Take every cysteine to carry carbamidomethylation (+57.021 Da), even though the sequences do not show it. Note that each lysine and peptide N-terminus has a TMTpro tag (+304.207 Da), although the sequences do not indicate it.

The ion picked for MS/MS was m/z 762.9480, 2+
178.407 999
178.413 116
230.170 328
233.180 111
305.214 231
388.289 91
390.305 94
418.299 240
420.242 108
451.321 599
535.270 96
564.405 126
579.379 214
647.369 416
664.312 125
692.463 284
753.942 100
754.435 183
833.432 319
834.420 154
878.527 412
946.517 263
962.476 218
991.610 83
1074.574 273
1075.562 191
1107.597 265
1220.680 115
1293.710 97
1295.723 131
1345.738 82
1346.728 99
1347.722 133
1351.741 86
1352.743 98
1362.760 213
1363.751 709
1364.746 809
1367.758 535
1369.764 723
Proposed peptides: {"LNDGELQK": "98%"}
PTMs: only the fixed ones; Theoretical neutral mass: 1523.8805 Da; Precursor mass error: +0.7 ppm; Order taken from the database: N2-D3, G4-E5
Peak labels: [(451.321, "y1"), (647.369, "b3"), (878.527, "y5"), (833.432, "b5"), (692.463, "y3"), (1074.574, "b7"), (1107.597, "y7"), (946.517, "b6"), (418.299, "b1"), (305.214, "intact tag"), (579.379, "y2"), (754.435, "prec-NH3++"), (753.942, "prec-H2O++"), (390.305, "a1")]

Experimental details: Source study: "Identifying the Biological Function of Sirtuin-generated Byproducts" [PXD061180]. Sample from Homo sapiens. Experimental condition: strain: HCT116; material: cell lysate; extract: soluble fraction after 48-58 °C heat gradient; multiplexed treatments: water control, O-acetyl-ADP-ribose, ADP-ribose, nicotinamide, NAD, AMP (1 mM each). Proteins were cut into peptides with trypsin. The measurements used Orbitrap Fusion Lumos as the mass spectrometer and HCD for fragmentation.